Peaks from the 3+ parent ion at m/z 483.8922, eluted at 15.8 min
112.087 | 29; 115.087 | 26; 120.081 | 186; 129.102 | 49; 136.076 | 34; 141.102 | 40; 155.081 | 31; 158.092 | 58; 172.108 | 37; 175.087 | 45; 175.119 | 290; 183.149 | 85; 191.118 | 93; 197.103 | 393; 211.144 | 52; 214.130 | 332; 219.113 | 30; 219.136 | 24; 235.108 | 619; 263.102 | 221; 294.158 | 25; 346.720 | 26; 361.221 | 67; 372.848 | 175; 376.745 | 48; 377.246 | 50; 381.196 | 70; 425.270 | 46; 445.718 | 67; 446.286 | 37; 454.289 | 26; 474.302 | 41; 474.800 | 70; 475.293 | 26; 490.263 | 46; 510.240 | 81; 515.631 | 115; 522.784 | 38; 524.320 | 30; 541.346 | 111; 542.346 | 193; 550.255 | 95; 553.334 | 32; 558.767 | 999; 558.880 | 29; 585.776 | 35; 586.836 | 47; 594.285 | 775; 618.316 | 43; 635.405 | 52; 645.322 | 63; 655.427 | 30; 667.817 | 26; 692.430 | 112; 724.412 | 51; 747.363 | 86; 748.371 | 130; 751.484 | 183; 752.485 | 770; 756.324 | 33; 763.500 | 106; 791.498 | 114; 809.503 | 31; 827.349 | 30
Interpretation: DFAPEEERDSVR (0.99)
Modifications: none
Precursor mass error: +1.1 ppm
Bond coverage: 8 of 11
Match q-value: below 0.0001
Source protein: Oxidoreductase domain protein (Amuc_2166, B2UPU5)
Residues: 50-61
Observed mass: 1448.655 Da
Stretches of unproven order: E7-D9, S10-V11
Interpreted peaks:
y9^2+	558.767
y10^2+	594.285
a2	235.108
y1	175.119
b2	263.102
F immonium	120.081
y9^3+	372.848
y9-NH3^2+	550.255
internal FA-CO	191.118
y8^2+	510.240
y6^2+	381.196
y7^2+	445.718
y3	361.221
y1-NH3	158.092
y3-H2O^2+	172.108
y10-NH3^2+	585.776
internal FA	219.113
R-NH3 immonium	112.087
y11^2+	667.817

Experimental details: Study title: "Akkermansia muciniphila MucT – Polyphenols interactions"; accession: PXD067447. The material is from Akkermansia muciniphila ATCC BAA-835. Enzymatic digestion was performed using trypsin. The spectra come from Orbitrap Exploris 480, and fragmentation was by HCD.